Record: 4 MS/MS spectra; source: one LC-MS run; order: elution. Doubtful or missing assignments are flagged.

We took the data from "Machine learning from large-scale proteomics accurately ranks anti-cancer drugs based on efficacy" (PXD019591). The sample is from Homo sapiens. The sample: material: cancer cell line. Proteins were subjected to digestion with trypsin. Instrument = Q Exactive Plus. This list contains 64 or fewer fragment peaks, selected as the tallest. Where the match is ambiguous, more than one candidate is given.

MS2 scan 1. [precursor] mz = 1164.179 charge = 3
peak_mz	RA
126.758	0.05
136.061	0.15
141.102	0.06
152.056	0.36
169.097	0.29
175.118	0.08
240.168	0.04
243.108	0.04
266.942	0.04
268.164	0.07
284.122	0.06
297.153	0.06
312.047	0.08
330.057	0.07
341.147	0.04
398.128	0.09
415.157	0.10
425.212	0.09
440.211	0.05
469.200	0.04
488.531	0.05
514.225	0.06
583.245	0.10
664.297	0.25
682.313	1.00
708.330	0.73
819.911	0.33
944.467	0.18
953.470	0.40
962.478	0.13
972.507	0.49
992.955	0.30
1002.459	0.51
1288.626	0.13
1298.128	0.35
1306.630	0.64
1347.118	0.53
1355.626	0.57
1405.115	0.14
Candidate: GGQGDPAVPAQQPADPST(ph)PERQSS(ph)PSGSEQLVR
Confidence: tentative, 40%
Runners-up: GGQGDPAVPAQQPADPS(ph)TPERQSS(ph)PSGSEQLVR (doubtful, 35%); GGQGDPAVPAQQPADPST(ph)PERQS(ph)SPSGSEQLVR (doubtful, 5%); GGQGDPAVPAQQPADPS(ph)TPERQS(ph)SPSGSEQLVR (doubtful, 5%)
Precursor neutral mass: 3489.515 Da
Ion assignments for the first candidate: y(1) (175.118) | b(3) (243.108) | PAV internal (268.164) | DPA internal (284.122) | PAQ internal (297.153) | GDPA internal (341.147) | b(5)-NH3 (398.128) | b(5) (415.157) | PAQQ internal (425.212) | b(7) (583.245) | b(8)-H2O (664.297) | b(8) (682.313) | y(15)-H3PO4(2+) (819.911) | y(9) (972.507) | y(18)-H3PO4(2+) (1002.459) | y(25)(2+) (1405.115)

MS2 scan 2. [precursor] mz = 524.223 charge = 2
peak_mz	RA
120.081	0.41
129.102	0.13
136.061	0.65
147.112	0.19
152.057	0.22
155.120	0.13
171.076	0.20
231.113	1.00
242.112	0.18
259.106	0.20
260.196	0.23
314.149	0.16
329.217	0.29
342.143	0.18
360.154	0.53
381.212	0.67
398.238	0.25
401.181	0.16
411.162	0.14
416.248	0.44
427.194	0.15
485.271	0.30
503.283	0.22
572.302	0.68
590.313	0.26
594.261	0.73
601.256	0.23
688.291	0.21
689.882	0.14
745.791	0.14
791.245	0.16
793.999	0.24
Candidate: (pyro)-QFTSSSS(ph)IK
Confidence: confident, 98%
Bonds covered: 6 of 8 | Precursor neutral mass: 1046.431 Da
Ion assignments: immonium F (120.081) | y(1)-H2O (129.102) | y(1) (147.112) | a(2) (231.113) | b(2) (259.106) | y(2) (260.196) | y(3)-H3PO4 (329.217) | b(3)-H2O (342.143) | b(3) (360.154) | y(4)-H3PO4 (416.248) | y(3) (427.194) | y(5)-H3PO4 (503.283) | y(6)-H3PO4 (590.313) | y(5) (601.256) | y(6) (688.291)

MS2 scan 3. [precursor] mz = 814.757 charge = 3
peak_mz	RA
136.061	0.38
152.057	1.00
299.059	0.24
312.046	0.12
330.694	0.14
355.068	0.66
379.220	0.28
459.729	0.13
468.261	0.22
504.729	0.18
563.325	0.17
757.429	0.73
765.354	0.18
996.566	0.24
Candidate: S(ph)PTPPPTLHLVPEPAAPPPPPPR
Confidence: tentative, 45%
Runners-up: SPT(ph)PPPTLHLVPEPAAPPPPPPR (doubtful, 10%)
Precursor neutral mass: 2441.249 Da
Ion assignments for the first candidate: y(6)(2+) (330.694) | y(7)(2+) (379.220) | b(9)(2+) (504.729) | y(5) (563.325) | y(7) (757.429) | y(10) (996.566)

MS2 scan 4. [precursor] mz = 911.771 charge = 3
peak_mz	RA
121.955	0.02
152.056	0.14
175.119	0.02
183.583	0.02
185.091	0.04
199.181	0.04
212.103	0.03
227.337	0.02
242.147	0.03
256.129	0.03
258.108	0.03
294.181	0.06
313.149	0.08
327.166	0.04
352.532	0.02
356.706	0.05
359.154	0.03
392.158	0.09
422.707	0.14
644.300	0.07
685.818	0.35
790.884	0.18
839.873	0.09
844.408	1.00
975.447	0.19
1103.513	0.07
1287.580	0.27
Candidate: LLQETELVEPLT(ph)PSGAMPNQAQMR
Confidence: fairly confident, 90%
Bonds covered: 6 of 23 | Precursor neutral mass: 2732.291 Da
Ion assignments: y(1) (175.119) | PS internal (185.091) | a(2) (199.181) | PN internal (212.103) | LQ internal (242.147) | QE internal (258.108) | PSGA internal (313.149) | QET internal (359.154) | PLT(ph) internal (392.158) | y(7)(2+) (422.707) | y(12)(2+) (644.300) | y(13)-H3PO4(2+) (685.818) | y(15)-H3PO4(2+) (790.884) | y(15)(2+) (839.873) | y(7) (844.408) | y(8) (975.447) | y(10) (1103.513) | y(12) (1287.580)